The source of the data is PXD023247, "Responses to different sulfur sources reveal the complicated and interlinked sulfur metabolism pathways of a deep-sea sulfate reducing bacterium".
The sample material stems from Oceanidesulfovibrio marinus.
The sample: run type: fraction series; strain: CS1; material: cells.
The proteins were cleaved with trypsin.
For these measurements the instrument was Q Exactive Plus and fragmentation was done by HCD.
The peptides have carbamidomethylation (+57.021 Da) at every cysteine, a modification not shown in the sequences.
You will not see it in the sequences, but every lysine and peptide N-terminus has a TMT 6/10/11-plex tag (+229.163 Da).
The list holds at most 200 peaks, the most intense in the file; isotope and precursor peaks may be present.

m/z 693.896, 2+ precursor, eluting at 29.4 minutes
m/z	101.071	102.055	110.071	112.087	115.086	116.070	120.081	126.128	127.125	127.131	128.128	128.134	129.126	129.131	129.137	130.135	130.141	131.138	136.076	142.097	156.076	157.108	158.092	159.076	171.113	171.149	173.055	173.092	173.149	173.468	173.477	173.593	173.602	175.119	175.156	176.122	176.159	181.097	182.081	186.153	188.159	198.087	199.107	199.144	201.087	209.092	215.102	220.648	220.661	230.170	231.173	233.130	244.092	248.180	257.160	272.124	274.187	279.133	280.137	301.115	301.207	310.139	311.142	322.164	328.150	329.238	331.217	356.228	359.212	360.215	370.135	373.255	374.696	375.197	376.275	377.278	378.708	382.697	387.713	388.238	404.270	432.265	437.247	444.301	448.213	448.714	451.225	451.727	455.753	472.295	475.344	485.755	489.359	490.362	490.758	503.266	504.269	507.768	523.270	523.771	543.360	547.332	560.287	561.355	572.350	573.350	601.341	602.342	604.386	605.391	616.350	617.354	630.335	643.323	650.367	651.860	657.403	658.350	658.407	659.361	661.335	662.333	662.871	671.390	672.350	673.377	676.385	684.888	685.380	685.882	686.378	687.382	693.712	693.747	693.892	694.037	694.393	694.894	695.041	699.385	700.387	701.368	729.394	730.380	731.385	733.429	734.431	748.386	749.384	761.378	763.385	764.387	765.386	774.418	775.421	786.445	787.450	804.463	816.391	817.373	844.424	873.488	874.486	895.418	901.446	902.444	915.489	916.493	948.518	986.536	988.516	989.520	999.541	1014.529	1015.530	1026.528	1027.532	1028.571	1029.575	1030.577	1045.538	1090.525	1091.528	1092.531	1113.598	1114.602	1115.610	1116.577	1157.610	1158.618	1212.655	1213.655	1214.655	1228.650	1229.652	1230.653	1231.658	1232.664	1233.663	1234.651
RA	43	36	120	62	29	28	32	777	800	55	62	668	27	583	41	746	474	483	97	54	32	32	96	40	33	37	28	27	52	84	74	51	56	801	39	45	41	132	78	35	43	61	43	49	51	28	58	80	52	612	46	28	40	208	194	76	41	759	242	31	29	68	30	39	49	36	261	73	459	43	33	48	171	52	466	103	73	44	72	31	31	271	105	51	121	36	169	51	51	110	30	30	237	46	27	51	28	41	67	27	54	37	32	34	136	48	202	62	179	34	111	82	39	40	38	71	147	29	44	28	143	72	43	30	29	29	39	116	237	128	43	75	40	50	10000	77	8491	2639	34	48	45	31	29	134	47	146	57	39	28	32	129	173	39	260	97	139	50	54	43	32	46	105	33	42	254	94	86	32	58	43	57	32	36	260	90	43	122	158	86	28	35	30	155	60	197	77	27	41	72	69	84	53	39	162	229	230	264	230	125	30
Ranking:
* ELEENGLVVR (confidence 0.99)
Mods: only the fixed ones
Molecular formula: C57[13C]4H104N15[15N]O20
Bond coverage: 9 of 9
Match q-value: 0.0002
Source protein: Transcriptional regulator (DQK91_10890, A0A6P1ZFY7)
Fragment ions:
  693.892 prec++
  694.393 prec++ iso1
  694.894 prec++ iso2
  175.119 y1
  127.125 tag reporter
  126.128 tag reporter
  130.135 tag reporter
  128.134 tag reporter
  230.170 tag ion
  129.131 tag reporter
  131.138 tag reporter
  130.141 tag reporter
  359.212 b1
  331.217 a1
  1014.529 b7
  901.446 b6
  685.380 prec-NH3++
  601.341 b3
  1113.598 b8
  257.160 y2-NH3
  1028.571 y9
  657.403 y6
  786.445 y7
  730.380 b4
  685.882 prec-NH3++ iso1
  684.888 prec-H2O++
  472.295 b2
  158.092 y1-NH3
  902.444 b6 iso1
  1015.530 b7 iso1
  915.489 y8
  1029.575 y9 iso1
  1212.655 b9
  1114.602 b8 iso1
  356.228 y3-NH3
  112.087 immonium R-NH3
  602.342 b3 iso1
  128.128 tag reporter
  127.131 tag reporter
  543.360 y5
  1213.655 b9 iso1
  444.301 a2
  787.450 y7 iso1
  373.255 y3
  731.385 b4 iso1
  231.173 tag ion iso1
  844.424 b5
  176.122 y1 iso1
  658.407 y6 iso1
  360.215 b1 iso1
  986.536 a7
  686.378 prec-NH3++ iso2
  129.137 tag reporter
  274.187 y2
  1214.655 b9 iso2
  102.055 immonium E
  916.493 y8 iso1
  157.108 y1-H2O
  301.115 internal-ENG
  1030.577 y9 iso2
  129.126 tag reporter
  1115.610 b8 iso2